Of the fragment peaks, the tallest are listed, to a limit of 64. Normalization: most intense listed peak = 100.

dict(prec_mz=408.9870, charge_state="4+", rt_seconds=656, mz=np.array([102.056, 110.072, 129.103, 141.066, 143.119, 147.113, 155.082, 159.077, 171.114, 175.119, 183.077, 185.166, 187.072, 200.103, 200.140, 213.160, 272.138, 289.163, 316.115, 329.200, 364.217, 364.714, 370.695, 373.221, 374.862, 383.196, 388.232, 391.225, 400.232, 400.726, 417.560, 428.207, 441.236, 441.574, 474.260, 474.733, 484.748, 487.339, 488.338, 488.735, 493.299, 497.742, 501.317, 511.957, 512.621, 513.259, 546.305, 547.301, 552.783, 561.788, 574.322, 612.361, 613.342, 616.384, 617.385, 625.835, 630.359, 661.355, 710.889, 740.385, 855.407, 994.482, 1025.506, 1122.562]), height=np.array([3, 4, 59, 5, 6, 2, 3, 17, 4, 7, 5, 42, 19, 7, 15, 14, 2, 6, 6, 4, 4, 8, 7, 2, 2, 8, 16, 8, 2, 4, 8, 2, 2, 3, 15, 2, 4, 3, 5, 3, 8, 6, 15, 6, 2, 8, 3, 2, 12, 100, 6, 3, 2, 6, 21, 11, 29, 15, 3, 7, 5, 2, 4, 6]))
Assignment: VLVAKPGLDGHDRGAK
Certainty: near certain
Molecular formula: C71H121N23O21; Calculated mass: 1631.9107 Da; Explained intensity: 62%; Order not fixed by the main ion series: G10-H11, D12-A15
Fragment annotation: {"y1": 147.113, "y5": 546.305, "y7": 740.385, "y7++": 370.695, "y8": 855.407, "y8++": 428.207, "y9++": 484.748, "y10": 1025.506, "y10++": 513.259, "y11": 1122.562, "y11++": 561.788, "y11+++": 374.862, "y12++": 625.835, "y12+++": 417.560, "y13++": 661.355, "y13+++": 441.236, "y14++": 710.889, "y14+++": 474.260, "y15+++": 511.957, "b2": 213.160, "y1-H2O": 129.103, "y2-H2O": 200.140, "y11-H2O++": 552.783, "a2": 185.166, "VA-CO internal": 143.119, "PG internal": 155.082, "VA internal": 171.114, "DR internal": 272.138, "PGLD internal": 383.196, "imm H": 110.072, "y13+++ M+1": 441.574}

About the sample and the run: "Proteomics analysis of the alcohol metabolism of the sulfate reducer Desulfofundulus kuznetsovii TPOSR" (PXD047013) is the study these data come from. Organism: Desulfofundulus sp. TPOSR. The sample: strain: TPOSR (DSM 110707); genome: GCF_011393055.1; material: cells; treatment: lactate (20 mM) as electron donor; time: mid-exponential phase. Cleavage enzyme: trypsin. Fragment spectra were generated by HCD and measured on Orbitrap Exploris 480.